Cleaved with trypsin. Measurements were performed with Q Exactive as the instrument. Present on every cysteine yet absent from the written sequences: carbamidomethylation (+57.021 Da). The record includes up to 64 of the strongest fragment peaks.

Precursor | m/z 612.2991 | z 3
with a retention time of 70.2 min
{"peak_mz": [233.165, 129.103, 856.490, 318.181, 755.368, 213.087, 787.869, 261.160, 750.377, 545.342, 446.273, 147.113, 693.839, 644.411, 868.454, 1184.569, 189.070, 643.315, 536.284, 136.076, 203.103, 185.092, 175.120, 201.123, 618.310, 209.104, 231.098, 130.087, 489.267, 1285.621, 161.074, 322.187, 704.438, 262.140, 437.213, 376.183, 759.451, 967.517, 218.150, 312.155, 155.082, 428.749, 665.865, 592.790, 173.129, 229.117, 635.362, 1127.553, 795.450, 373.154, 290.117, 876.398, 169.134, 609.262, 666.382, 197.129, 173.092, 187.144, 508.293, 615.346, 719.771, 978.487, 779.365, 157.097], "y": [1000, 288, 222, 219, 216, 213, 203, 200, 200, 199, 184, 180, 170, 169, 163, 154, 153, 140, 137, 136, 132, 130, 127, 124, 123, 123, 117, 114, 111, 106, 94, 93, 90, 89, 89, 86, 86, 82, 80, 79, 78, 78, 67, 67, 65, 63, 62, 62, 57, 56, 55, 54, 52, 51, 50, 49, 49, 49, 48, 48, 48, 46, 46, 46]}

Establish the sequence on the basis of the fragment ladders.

The neutral mass of the precursor (m/z 612.2991, 3+) is 1833.875 Da.

The y-ion series, read from the C-terminus, with a start of 19.018 (water plus a proton):
y1 147.113: +128.095 = K
y2 262.140: +115.027 = D
y3 376.183: +114.043 = N
y4 489.267: +113.084 = L/I
y5 618.310: +129.043 = E
y6 755.368: +137.058 = H
y7 868.454: +113.086 = L/I
y8 967.517: +99.063 = V
y9 1127.553: +160.036 = C(+57.02)
y10 1184.569: +57.016 = G
y11 1285.621: +101.052 = T
Delta (MH+ - last y): 549.26 = a gap, left open

With a proton (1.007) as the starting point, the b ladder from the N-terminus reads:
b2 261.160: +260.153 = a mass that would fit F + L/I
b3 318.181: +57.021 = G

b 318.181 plus y 1285.621 differs from the neutral mass plus two protons by 232.09 = a mass that would fit M + T

These steps get as far as {260.153}G{232.09}TGCVLHELNDK, leaving the gaps open. L is written for L/I.

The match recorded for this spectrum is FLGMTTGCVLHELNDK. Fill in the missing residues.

260.153: FL, 260.152 by calculation
232.09: MT, 232.088 by calculation
Whole peptide: calculated 1833.875 Da, measured 1833.875.

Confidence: 99%
Peak identities: 147.113 y1, 262.140 y2, 376.183 y3, 489.267 y4, 618.310 y5, 755.368 y6, 868.454 y7, 967.517 y8, 1127.553 y9, 1184.569 y10, 592.790 y10²⁺, 1285.621 y11, 643.315 y11²⁺, 693.839 y12²⁺, 787.869 y14²⁺, 261.160 b2, 318.181 b3, 129.103 y1-H2O, 130.087 y1-NH3, 233.165 a2, 161.074 internal GM-CO, 185.092 internal TT-H2O, 189.070 internal GM, 203.103 internal TT, 290.117 internal GMT